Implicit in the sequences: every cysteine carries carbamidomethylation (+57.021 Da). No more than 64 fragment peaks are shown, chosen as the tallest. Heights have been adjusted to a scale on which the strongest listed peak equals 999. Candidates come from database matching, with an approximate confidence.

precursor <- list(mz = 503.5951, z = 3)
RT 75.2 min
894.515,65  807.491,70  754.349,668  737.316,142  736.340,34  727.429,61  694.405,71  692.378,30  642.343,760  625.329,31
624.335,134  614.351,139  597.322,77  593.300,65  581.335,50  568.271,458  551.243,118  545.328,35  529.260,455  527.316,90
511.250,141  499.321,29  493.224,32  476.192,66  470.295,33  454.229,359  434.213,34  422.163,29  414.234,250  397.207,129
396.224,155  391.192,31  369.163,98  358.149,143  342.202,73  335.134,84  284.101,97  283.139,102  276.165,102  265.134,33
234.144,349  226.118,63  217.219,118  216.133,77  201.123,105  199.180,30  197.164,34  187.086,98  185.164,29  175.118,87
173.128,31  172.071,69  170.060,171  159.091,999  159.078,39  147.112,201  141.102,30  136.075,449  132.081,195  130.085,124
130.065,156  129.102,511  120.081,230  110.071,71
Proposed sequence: N[+0.9840]GKIDLIWNGYSK (95%)
PTMs: deamidation on N1; Elemental formula: C69H105N17O21; Monoisotopic mass: 1507.7671 Da; Precursor mass error: -2.4 ppm; Share of listed intensity explained: 74%; Bonds covered: 9 of 12; Precursor neutral mass: 1507.763 Da; Residues the ladder does not order: N1-I4
Ions assigned:
y1 147.112
y2 234.144
y3 397.207
y4 454.229
y5 568.271
y6 754.349
b4 414.234
b5 529.260
b5²⁺ 265.134
b6 642.343
y1-H2O 129.102
y1-NH3 130.085
y2-H2O 216.133
y5-NH3 551.243
y6-H2O 736.340
y6-NH3 737.316
y6-NH3²⁺ 369.163
b3-H2O 283.139
b4-H2O 396.224
b5-H2O 511.250
b6-H2O 624.335
a6 614.351
int. NG 172.071
int. NGY 335.134
int. IDL 342.202
int. WNG 358.149
int. NGYS 422.163
int. KIDL 470.295
imm(Y) 136.075
imm(W) 159.091

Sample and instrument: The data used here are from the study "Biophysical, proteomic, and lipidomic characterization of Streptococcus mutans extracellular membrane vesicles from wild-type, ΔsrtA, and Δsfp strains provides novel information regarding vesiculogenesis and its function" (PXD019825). Organism(s): Streptococcus mutans serotype C. Conditions of this sample: material: cytoplasmic membrane; medium: Terleckyj defined medium; genotype: srtA deletion. The digestion used trypsin. MS instrument: Q Exactive HF.